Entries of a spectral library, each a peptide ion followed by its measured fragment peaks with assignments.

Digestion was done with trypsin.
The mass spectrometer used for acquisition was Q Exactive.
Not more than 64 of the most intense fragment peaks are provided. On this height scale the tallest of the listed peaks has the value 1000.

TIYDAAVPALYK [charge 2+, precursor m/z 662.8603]
841.747(30)
810.335(33)
690.406(41) (y6)
591.349(456) (y5)
445.242(23) (int PALY)
442.316(37)
442.261(29)
423.255(31) (y3)
421.168(55) (int YDAA)
417.246(29)
350.133(119) (int YDA)
310.175(86) (y2)
283.237(84)
282.180(149) (int PAL)
279.098(112) (int YD)
268.166(23) (int AVP)
258.108(38) (int DAA)
249.159(26)
244.092(36)
233.164(21)
226.082(28)
215.139(144) (b2)
201.122(28)
187.144(1000) (a2)
183.148(20)
175.119(31)
173.128(22)
171.111(37) (int AV)
169.096(127) (int PA)
159.091(33)
147.112(164) (y1)
143.118(38) (int AV-CO)
141.101(42) (int PA-CO)
136.075(414) (immonium Y)
130.086(86) (y1-NH3)
129.102(122) (y1-H2O)
124.293(17)
120.081(258)
119.049(26)
110.071(133)
104.052(17)
102.055(64)
101.071(110)
100.405(18)
Assignment confidence: 99%

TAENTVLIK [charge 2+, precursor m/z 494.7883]
816.491(163) (y7)
804.382(103)
798.466(51) (y7-H2O)
728.590(23)
717.358(32)
687.440(52) (y6)
618.290(25)
573.396(34) (y5)
557.285(28)
539.283(57)
448.430(27)
444.207(66) (int ENTV)
428.250(70) (int NTVL)
426.198(87)
415.814(18)
408.188(33)
373.281(160) (y3)
345.140(70) (int ENT)
327.131(99) (int ENT-H2O)
315.167(73) (int NTV)
315.132(17) (int AEN)
314.208(27) (int TVL)
309.120(35)
297.156(23) (int NTV-H2O)
292.132(24)
260.197(99) (y2)
259.123(49)
244.093(76) (int EN)
242.187(17) (y2-H2O)
226.116(16)
216.099(54) (int NT)
201.123(271) (int TV)
201.087(41) (int AE)
198.087(33) (int NT-H2O)
197.129(30)
183.112(16) (int TV-H2O)
180.102(33)
175.119(50)
173.129(17) (int TV-CO)
173.092(441) (b2)
170.060(34)
159.113(27)
159.092(110)
155.082(23) (b2-H2O)
147.113(195) (y1)
145.097(1000) (a2)
136.076(39)
132.081(19)
130.086(117) (y1-NH3)
129.103(163) (y1-H2O)
129.066(24)
127.087(25)
120.081(38)
112.873(17)
112.105(15)
110.072(27)
102.056(81) (immonium E)
100.076(27)
Assignment confidence: 99%

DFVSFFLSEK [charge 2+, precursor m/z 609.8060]
1129.607(44)
1069.498(46)
996.977(43)
956.506(66) (y8)
857.434(142) (y7)
681.026(35)
602.426(37)
476.271(52) (y4)
442.680(149)
382.175(72) (int SFF)
363.187(205) (y3)
355.067(169)
285.010(71)
276.155(27) (y2)
263.102(250) (b2)
258.145(45) (y2-H2O)
239.094(57)
235.107(1000) (a2)
216.974(25)
207.111(30)
175.086(45)
173.311(25)
154.604(26)
147.112(56) (y1)
130.086(30) (y1-NH3)
129.102(56) (y1-H2O)
120.078(388)
Assignment confidence: 99%

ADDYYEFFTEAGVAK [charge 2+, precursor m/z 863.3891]
1841.871(1000)
1409.544(117) (b12)
1401.935(103)
1261.602(244) (y11)
1202.556(189)
1098.542(94) (y10)
1055.480(274)
1039.486(103)
970.506(88)
969.491(146) (y9)
921.439(93)
918.426(300)
822.429(144) (y8)
803.400(256)
596.270(94)
533.273(72)
527.246(117)
460.224(116)
445.279(133) (y5)
428.253(62) (y5-NH3)
427.302(96)
422.759(60)
406.373(74)
404.230(138)
398.204(84)
374.239(207) (y4)
347.137(509)
333.191(416)
329.182(109) (y7-H2O^2+)
329.128(312)
311.169(125)
302.100(487) (b3)
300.194(79) (y3-NH3)
293.114(81)
284.160(159)
282.181(83)
251.102(259)
249.123(67)
244.093(75)
243.134(62)
242.150(99)
235.107(136)
219.081(72)
218.151(87) (y2)
216.099(232)
213.160(74)
201.124(65) (y2-NH3)
201.069(61)
197.129(344)
187.071(294) (b2)
185.165(84)
184.300(93)
169.133(316)
159.113(181)
159.092(510)
147.113(385) (y1)
136.076(813) (immonium Y)
130.086(133) (y1-NH3)
129.102(343) (y1-H2O)
120.081(298) (immonium F)
111.975(141)
110.072(60)
104.053(366)
101.069(852)
Assignment confidence: 99%